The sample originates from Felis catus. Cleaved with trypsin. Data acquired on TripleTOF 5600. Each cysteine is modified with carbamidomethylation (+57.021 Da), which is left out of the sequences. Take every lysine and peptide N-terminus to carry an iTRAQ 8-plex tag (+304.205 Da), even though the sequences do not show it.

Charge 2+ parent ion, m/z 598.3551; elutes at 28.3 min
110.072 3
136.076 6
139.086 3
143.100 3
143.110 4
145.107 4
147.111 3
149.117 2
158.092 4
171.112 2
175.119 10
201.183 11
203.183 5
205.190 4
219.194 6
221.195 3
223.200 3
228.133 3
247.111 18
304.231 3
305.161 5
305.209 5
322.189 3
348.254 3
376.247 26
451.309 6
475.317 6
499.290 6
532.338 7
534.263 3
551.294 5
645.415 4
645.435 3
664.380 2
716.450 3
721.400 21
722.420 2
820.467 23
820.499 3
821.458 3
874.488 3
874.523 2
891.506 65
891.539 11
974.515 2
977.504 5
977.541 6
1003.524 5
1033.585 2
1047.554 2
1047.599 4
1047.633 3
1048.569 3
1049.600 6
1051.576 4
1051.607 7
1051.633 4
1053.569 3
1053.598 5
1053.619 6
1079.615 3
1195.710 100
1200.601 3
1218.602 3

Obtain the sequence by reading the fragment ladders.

The neutral mass of the precursor (m/z 598.3551, 2+) is 1194.696 Da.

y-ion ladder, read starting at the C-terminus, from H2O plus a proton (19.018):
y1 175.119: +156.101 = R
y2 322.189: +147.070 = F
y ion 551.294: +229.105 = a gap that could be Q + T
y ion 664.380: +113.086 = L/I
y ion 721.400: +57.020 = G
y ion 820.467: +99.067 = V
MH+ exceeds the last y ion by 375.24, corresponding to A with the terminal +304.21

From the N-terminus, the b series, with one proton (1.007) as its origin:
b1 376.247: +375.240 = A with the terminal +304.21
b2 475.317: +99.070 = V
b3 532.338: +57.021 = G
b4 645.415: +113.077 = L/I
b5 716.450: +71.035 = A
b7 874.523: +158.073 = a gap that could be A + S, or G + T
From: last b ion; to: whole peptide (MH+ - H2O); difference: 303.17 = a gap that could be F + R

Sequence with mass gaps: AVGLA<gap 158.073>FR. Any L could be I.

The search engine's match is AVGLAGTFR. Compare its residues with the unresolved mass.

- GT: calculated 158.069, observed 158.073
Peptide mass: 1194.703 Da (calculated).

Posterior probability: 0.99
Annotation:
175.119	y1
322.189	y2
551.294	y5
664.380	y6
721.400	y7
820.467	y8
376.247	b1
475.317	b2
532.338	b3
645.415	b4
716.450	b5
874.523	b7
158.092	y1-NH3
305.161	y2-NH3
534.263	y5-NH3
348.254	a1
1195.710	precursor
305.209	intact tag